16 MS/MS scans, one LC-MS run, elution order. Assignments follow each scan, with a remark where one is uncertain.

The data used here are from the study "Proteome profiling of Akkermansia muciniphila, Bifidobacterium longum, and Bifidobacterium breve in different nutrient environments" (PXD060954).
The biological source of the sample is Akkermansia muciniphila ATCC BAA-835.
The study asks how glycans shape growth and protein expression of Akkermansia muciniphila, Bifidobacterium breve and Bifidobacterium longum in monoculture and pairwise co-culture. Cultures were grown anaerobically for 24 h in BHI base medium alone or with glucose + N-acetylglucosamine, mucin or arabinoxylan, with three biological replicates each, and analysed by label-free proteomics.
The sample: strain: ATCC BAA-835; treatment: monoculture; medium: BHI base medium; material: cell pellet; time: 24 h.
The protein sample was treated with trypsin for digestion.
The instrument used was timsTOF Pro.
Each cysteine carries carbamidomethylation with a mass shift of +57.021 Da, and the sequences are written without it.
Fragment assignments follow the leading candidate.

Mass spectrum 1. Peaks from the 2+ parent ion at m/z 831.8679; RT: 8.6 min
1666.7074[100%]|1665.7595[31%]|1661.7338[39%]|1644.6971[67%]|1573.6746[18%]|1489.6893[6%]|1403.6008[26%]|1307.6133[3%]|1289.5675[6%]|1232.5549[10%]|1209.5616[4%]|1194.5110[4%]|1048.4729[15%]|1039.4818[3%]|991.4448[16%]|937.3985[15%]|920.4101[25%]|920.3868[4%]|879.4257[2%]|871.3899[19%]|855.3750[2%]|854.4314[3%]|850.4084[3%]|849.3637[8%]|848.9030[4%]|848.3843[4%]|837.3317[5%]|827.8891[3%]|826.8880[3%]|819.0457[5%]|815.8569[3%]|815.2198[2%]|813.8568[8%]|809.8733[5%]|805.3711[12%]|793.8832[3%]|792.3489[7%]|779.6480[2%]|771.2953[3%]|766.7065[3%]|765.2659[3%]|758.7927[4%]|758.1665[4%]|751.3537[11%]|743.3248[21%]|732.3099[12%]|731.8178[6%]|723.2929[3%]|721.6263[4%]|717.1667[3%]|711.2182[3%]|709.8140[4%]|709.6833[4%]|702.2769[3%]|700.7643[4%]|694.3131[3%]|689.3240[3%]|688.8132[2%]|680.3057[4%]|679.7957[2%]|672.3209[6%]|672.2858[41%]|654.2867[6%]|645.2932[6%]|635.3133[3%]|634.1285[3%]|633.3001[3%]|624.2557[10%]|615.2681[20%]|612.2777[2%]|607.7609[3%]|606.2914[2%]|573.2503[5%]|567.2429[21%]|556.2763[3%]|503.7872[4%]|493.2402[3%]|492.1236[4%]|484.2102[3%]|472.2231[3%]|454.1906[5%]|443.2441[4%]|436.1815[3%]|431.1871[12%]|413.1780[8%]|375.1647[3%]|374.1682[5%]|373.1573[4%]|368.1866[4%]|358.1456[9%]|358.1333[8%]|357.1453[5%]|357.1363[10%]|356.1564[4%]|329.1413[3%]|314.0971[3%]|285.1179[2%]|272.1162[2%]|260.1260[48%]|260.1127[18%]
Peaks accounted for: no ion series assigned
Leading candidate: not identified
Neutral mass: 1661.721 Da

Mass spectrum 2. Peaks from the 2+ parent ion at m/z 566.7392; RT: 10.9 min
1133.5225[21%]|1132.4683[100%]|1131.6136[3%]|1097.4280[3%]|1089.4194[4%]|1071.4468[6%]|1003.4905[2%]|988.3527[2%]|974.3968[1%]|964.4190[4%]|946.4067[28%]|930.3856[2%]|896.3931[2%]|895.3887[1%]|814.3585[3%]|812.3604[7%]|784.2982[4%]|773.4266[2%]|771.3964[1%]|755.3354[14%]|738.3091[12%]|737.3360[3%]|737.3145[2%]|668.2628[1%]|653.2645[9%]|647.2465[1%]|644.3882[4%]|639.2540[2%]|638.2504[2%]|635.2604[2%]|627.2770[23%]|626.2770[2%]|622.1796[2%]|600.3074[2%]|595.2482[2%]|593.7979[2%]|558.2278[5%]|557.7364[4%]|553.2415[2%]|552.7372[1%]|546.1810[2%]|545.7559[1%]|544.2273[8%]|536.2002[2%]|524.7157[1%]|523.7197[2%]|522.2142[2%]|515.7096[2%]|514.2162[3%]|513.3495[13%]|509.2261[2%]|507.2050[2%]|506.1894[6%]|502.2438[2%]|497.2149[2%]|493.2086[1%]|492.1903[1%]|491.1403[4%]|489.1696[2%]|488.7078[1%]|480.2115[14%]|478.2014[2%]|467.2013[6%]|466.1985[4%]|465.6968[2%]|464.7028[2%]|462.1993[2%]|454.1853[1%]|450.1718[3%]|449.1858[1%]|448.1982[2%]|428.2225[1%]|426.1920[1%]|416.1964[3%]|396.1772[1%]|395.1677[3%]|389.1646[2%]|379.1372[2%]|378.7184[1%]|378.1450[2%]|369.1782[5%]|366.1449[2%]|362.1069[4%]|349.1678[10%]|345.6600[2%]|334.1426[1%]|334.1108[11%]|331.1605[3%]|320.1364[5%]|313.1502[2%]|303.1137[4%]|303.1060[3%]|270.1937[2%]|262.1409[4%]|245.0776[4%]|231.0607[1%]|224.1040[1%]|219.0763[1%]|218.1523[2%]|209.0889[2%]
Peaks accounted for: no ion series assigned
Leading candidate: unassigned
Neutral mass: 1131.464 Da

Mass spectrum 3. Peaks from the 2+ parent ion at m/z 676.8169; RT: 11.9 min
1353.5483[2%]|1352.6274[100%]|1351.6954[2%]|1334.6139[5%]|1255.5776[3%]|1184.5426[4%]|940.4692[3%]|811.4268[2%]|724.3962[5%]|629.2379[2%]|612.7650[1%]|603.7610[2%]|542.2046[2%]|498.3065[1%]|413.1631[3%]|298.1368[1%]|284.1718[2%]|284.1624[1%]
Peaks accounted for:
284.1718 → y2
603.7610 → b12^2
1352.6274 → precursor
Leading candidate: ENPQTAGEQGGHK (confidence 40%) / anything else (confidence 60%)
Neutral mass: 1351.619 Da

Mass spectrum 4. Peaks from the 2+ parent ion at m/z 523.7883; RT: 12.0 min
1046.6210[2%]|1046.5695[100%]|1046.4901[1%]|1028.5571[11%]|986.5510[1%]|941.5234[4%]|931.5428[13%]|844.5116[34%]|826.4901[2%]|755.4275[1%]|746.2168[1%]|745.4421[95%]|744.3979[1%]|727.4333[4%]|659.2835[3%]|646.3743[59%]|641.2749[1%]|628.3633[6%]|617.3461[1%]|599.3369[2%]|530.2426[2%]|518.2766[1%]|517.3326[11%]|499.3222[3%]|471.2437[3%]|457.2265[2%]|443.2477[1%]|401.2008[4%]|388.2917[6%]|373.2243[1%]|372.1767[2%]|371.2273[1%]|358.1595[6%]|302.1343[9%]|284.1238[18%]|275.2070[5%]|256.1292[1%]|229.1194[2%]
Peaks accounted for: no ion series assigned
Leading candidate: no reliable match
Neutral mass: 1045.562 Da

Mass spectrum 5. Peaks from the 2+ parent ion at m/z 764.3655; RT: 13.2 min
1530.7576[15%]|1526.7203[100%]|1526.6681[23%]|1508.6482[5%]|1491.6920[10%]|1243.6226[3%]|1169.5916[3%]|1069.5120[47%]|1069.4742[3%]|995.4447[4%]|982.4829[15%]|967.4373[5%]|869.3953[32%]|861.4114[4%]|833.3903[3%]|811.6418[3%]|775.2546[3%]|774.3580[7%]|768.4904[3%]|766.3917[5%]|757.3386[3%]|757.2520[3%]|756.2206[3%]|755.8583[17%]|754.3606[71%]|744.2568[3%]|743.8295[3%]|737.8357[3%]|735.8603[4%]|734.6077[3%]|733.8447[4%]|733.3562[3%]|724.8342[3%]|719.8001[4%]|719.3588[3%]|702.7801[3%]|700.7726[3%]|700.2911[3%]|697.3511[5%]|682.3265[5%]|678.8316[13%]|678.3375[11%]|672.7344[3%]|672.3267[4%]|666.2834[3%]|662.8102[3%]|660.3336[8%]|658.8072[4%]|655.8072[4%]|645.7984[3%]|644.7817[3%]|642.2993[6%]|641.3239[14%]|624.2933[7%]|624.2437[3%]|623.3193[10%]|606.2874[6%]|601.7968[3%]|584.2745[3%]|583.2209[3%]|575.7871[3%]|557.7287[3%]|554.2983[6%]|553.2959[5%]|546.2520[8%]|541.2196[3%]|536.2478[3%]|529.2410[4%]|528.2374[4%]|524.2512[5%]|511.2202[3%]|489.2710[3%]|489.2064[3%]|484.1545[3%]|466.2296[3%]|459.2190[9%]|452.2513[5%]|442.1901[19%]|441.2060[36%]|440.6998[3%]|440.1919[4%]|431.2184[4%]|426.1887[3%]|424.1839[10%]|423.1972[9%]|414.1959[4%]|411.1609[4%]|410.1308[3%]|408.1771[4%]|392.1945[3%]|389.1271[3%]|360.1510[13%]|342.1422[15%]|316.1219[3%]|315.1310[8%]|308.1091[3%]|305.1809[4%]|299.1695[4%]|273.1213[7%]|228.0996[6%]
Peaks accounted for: no ion series assigned
Leading candidate: not identified
Neutral mass: 1526.716 Da

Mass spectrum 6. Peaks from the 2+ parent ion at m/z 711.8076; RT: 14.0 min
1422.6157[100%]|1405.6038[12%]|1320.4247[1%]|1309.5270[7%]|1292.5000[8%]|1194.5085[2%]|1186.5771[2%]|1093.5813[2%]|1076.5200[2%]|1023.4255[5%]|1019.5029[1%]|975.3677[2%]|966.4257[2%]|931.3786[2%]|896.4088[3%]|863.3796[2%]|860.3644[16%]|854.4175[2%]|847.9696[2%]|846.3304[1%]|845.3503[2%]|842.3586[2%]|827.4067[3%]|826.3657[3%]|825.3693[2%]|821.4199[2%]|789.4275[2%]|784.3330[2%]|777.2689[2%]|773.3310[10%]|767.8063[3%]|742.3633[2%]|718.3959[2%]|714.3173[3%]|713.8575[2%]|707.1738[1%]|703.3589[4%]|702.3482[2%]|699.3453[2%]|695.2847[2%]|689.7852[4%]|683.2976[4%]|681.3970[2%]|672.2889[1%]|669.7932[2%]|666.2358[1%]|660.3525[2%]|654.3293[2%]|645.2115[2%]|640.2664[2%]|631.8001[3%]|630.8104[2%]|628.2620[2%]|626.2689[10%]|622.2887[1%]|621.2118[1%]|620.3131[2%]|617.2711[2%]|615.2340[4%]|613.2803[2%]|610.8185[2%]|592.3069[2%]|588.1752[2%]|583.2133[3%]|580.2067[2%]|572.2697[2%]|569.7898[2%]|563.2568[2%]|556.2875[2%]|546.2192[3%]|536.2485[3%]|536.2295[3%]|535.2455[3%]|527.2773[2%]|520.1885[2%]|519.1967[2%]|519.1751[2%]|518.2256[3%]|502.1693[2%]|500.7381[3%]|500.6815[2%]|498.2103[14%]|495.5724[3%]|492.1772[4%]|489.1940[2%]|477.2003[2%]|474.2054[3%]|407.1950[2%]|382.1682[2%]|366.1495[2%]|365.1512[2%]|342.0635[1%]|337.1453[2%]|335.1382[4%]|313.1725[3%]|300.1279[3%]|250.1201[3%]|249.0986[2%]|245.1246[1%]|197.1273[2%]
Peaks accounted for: no ion series assigned
Leading candidate: unassigned
Neutral mass: 1421.601 Da

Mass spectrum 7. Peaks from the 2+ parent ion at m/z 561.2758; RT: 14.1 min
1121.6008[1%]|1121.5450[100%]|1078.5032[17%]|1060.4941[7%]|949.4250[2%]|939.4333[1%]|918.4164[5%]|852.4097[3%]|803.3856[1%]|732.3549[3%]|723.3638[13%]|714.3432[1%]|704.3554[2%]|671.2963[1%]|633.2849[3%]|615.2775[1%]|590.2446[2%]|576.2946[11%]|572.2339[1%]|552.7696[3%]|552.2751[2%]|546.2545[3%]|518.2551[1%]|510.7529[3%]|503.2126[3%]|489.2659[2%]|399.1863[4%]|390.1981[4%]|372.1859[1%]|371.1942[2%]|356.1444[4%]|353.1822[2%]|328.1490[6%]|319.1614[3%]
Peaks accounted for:
723.3638 → y6
852.4097 → y7
399.1863 → b4
353.1822 → y6-H2O^2
371.1942 → a4
552.2751 → precursor-H2O^2
552.7696 → precursor-NH3^2
1121.5450 → precursor
Leading candidate: ATPESIFDNK (confidence 45%) / ATPESFIDNK (confidence 10%) / anything else (confidence 45%)
The order of two neighbouring residues is in doubt.
Neutral mass: 1120.537 Da

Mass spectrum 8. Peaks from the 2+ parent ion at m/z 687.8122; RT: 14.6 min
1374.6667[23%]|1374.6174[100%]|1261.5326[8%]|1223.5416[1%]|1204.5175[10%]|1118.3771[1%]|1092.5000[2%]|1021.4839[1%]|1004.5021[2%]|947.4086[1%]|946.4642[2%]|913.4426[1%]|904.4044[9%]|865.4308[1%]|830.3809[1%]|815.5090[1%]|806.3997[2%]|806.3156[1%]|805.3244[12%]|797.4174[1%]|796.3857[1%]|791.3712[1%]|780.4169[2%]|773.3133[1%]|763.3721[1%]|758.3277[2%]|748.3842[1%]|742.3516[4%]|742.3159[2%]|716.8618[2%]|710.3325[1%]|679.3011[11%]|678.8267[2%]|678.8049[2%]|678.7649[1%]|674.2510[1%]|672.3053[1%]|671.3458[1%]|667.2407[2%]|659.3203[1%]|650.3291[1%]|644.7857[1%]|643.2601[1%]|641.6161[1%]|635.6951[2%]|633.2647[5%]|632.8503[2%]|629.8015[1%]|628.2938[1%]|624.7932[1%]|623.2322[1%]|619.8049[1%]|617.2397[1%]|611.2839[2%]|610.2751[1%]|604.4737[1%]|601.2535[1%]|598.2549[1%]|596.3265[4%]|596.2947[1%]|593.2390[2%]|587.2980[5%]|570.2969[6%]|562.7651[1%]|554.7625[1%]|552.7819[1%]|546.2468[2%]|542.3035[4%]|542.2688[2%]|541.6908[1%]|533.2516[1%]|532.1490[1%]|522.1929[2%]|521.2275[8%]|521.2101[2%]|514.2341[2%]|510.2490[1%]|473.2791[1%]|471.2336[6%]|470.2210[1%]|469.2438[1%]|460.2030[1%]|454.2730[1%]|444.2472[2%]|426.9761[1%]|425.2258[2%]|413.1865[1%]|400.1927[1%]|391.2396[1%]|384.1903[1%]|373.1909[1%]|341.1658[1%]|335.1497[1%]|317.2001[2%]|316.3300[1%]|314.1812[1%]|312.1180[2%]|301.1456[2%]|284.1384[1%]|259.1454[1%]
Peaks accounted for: no ion series assigned
Leading candidate: none found
Neutral mass: 1373.610 Da

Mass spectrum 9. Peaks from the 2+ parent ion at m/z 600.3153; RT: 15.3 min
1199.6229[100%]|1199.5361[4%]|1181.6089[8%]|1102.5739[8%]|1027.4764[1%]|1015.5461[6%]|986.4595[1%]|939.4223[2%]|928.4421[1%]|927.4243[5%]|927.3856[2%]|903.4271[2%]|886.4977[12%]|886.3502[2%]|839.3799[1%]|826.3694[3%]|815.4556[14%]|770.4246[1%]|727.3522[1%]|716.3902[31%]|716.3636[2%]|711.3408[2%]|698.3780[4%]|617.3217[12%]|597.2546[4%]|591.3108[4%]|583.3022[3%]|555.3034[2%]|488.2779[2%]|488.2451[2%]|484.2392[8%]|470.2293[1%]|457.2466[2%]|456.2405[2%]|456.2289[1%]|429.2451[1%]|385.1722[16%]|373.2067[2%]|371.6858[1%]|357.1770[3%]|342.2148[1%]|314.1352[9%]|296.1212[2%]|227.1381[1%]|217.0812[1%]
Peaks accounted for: no ion series assigned
Leading candidate: no peptide assigned
Neutral mass: 1198.616 Da

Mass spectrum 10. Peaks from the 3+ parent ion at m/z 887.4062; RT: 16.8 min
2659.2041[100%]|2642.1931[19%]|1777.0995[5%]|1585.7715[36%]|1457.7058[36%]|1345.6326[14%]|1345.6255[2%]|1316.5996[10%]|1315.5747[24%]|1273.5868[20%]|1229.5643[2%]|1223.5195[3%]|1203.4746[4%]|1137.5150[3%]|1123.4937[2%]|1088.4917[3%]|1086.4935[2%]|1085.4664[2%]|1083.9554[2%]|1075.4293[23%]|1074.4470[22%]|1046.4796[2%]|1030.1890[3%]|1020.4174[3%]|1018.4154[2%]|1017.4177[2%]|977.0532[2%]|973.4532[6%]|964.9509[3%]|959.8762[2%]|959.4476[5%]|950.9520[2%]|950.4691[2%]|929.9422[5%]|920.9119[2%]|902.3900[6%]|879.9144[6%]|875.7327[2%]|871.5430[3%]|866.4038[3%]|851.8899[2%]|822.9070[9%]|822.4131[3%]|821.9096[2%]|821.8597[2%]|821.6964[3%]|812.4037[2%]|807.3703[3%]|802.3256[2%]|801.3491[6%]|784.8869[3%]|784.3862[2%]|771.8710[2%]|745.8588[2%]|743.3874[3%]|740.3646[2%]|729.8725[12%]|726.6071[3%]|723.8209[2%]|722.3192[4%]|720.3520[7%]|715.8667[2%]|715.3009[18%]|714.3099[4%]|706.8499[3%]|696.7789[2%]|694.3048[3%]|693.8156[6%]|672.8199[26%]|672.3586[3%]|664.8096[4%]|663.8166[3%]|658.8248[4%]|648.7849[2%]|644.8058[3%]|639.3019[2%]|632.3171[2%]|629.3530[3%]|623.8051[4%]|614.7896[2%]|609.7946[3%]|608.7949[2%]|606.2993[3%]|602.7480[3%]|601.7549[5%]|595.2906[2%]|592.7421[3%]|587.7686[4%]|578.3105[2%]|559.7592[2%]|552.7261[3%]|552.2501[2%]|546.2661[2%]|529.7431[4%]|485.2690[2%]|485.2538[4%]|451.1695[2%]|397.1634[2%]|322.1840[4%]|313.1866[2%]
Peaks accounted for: no ion series assigned
Leading candidate: no peptide assigned
Neutral mass: 2659.197 Da
Some peaks fit a peptide that may have been co-isolated: VVAQHNYM[Oxidation]SGLGALQGDTSNDYFR [z=3] - y3 485.2538, y6 801.3491, b7 812.4037, b9 1046.4796, y9 1074.4470, b15 1585.7715

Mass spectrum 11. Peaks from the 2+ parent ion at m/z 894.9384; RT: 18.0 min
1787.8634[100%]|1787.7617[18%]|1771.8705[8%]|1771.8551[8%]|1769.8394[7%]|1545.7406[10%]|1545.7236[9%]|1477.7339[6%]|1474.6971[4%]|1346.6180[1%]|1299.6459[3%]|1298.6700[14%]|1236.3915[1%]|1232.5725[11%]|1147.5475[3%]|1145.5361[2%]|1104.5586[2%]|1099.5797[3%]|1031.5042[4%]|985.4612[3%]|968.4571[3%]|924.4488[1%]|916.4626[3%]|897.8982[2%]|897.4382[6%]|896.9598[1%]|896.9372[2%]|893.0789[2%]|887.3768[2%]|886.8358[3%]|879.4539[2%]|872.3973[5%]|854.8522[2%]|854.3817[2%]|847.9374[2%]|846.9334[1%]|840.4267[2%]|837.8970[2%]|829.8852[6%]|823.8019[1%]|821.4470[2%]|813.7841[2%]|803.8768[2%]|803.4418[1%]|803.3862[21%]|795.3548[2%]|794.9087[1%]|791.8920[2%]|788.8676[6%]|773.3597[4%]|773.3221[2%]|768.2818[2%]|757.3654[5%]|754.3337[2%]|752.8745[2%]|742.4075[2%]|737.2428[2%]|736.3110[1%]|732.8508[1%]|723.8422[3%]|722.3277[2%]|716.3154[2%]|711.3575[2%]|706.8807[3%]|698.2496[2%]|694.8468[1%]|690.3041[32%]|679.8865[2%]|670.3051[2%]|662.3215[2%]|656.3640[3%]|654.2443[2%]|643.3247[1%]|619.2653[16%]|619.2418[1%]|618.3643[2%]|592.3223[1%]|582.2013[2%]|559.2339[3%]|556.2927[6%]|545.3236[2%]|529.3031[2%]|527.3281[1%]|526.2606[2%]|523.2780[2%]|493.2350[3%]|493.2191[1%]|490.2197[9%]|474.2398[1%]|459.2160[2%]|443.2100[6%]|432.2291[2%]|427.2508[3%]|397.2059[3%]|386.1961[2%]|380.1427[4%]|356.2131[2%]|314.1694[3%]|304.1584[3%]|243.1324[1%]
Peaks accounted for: no ion series assigned
Leading candidate: no reliable match
Neutral mass: 1787.862 Da
Some peaks fit a peptide that may have been co-isolated: LEAELSNDILAEGEER [z=2] - b2 243.1324, b3 314.1694, b4 443.2100, y5 619.2653, y6 690.3041, y7 803.3862, b8 872.3973, y9 1031.5042, y10 1145.5361, y11 1232.5725, y13 1474.6971, y14 1545.7406

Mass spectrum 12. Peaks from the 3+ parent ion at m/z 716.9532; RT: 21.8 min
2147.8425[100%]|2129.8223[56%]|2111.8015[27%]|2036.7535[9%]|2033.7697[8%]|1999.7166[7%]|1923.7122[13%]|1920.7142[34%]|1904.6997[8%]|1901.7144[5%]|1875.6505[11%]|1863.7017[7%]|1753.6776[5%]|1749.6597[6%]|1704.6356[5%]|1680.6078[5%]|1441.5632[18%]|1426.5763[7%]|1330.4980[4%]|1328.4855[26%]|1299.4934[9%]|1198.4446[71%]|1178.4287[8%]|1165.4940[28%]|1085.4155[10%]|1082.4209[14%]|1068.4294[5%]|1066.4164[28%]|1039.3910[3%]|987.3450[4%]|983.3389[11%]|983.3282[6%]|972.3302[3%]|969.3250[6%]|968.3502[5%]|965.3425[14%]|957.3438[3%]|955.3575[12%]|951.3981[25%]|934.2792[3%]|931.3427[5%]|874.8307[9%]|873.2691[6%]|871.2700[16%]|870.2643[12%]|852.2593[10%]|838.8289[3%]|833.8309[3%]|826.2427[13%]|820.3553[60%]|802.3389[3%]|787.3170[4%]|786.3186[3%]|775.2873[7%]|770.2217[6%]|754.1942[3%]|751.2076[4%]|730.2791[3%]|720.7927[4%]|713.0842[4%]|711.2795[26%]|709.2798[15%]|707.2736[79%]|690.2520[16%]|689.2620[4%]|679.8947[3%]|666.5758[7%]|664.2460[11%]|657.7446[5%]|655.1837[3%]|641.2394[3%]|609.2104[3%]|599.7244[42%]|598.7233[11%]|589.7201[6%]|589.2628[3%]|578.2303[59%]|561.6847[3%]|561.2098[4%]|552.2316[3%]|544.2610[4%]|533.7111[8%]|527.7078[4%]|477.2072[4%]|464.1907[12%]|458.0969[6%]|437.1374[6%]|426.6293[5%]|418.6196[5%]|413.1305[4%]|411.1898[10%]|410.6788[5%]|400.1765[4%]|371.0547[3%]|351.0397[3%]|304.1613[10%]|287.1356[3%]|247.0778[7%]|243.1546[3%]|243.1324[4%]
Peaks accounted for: no ion series assigned
Leading candidate: none found
Neutral mass: 2147.838 Da

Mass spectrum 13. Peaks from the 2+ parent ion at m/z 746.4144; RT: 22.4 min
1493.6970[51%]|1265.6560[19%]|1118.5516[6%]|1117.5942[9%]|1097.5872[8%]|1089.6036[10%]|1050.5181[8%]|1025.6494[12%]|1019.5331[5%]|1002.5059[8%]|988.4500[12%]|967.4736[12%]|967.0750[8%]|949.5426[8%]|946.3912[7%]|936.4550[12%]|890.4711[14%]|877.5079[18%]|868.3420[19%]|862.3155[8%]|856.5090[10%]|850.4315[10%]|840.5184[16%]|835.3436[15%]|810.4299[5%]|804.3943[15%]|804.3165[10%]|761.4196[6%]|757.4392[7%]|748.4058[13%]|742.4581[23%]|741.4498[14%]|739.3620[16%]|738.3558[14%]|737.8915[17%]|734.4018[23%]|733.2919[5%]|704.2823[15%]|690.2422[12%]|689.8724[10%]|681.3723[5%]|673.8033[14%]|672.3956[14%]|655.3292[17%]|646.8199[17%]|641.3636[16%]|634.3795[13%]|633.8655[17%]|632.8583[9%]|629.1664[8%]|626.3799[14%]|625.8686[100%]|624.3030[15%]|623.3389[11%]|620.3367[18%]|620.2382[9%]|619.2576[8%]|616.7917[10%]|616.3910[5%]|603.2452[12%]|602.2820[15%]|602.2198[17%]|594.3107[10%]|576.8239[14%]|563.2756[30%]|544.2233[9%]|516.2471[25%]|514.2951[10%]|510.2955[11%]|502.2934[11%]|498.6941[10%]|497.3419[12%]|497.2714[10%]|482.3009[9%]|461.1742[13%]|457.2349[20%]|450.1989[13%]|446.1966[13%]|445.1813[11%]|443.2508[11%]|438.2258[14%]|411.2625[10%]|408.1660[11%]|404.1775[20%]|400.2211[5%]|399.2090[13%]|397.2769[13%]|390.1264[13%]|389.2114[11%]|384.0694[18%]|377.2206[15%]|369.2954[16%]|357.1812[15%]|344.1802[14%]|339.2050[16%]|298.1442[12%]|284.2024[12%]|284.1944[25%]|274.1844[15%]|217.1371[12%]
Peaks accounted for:
563.2756 → y5
967.4736 → y8
1265.6560 → y11
689.8724 → y12^2
284.1944 → b3
397.2769 → b4
1117.5942 → b10
681.3723 → y12-NH3^2
1089.6036 → a10
737.8915 → precursor-NH3^2
Leading candidate: LIGIQYQLMGLDK (confidence 80%) / anything else (confidence 20%)
Neutral mass: 1490.814 Da

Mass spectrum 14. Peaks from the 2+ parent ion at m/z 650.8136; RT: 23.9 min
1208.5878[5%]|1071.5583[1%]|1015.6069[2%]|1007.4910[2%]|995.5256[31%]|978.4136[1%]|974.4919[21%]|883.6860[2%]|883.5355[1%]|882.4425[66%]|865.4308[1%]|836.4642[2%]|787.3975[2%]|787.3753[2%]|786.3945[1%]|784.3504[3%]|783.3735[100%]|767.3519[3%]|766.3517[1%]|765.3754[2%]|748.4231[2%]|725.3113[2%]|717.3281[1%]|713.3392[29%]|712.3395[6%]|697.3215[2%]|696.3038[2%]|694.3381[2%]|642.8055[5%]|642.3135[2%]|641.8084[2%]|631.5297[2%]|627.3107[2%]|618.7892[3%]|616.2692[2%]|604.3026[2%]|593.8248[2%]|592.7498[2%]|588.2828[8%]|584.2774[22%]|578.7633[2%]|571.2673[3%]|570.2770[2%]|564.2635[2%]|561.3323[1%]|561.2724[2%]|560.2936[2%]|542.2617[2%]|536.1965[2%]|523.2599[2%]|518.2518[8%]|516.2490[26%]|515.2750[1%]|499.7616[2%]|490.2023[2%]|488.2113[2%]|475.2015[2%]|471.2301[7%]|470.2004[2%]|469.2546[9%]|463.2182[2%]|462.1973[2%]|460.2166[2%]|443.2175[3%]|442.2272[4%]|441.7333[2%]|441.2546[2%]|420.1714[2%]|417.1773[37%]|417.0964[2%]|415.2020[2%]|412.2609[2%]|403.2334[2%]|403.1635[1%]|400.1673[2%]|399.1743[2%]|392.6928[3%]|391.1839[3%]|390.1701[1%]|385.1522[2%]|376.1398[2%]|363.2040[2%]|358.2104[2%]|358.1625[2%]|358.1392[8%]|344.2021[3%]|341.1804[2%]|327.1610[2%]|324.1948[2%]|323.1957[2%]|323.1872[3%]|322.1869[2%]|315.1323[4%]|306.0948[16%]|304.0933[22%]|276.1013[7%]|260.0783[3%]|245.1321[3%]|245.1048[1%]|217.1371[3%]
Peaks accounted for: no ion series assigned
Leading candidate: no peptide assigned
Neutral mass: 1299.613 Da

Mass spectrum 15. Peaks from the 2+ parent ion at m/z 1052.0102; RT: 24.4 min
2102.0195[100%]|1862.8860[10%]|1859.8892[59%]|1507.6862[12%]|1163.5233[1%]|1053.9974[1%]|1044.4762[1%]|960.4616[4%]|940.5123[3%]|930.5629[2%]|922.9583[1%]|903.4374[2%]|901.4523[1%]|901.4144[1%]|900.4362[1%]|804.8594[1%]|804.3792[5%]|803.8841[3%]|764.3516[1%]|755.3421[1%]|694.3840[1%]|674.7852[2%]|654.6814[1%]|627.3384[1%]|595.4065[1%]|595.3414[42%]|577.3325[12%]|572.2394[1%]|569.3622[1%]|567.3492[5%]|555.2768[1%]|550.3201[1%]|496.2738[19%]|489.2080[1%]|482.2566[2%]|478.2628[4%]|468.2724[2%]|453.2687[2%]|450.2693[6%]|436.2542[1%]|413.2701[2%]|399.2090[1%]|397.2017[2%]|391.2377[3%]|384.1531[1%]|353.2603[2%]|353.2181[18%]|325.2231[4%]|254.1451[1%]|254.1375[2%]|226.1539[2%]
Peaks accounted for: no ion series assigned
Leading candidate: not identified
Neutral mass: 2102.006 Da
Some peaks fit a peptide that may have been co-isolated: ELPGVVPFTSDGPNDWMIK [z=2] - y3 391.2377, b5 496.2738, b6 595.3414, y7 903.4374, b9 940.5123, y8 960.4616, y13 1507.6862, y17 1859.8892

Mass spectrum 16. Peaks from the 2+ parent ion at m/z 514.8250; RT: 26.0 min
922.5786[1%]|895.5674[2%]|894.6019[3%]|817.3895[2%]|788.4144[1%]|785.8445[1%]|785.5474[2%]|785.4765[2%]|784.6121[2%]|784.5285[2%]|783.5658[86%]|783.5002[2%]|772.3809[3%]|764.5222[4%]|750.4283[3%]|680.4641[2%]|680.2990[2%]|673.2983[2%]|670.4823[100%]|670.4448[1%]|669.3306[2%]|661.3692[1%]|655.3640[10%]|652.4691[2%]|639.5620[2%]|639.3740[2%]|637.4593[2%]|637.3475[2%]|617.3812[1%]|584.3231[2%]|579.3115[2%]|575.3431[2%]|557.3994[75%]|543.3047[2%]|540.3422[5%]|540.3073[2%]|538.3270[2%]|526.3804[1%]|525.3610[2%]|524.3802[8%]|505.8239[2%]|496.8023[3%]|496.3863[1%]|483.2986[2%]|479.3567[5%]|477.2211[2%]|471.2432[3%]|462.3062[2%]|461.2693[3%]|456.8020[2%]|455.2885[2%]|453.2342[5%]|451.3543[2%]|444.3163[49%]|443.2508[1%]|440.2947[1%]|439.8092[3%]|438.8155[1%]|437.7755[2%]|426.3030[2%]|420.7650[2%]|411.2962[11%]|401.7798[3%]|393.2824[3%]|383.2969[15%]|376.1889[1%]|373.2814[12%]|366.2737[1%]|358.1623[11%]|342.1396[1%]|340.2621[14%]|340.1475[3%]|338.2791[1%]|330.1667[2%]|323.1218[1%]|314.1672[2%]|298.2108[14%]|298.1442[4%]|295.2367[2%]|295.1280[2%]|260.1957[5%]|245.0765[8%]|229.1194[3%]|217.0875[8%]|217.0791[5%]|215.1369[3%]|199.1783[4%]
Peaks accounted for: no ion series assigned
Leading candidate: no confident match
Neutral mass: 1027.635 Da
Some peaks fit a peptide that may have been co-isolated: DELLLALLK [z=2] - b2 245.0765, y2 260.1957, b3 358.1623, y3 373.2814, y4 444.3163, b4 471.2432, y5 557.3994, b6 655.3640, y6 670.4823, y7 783.5658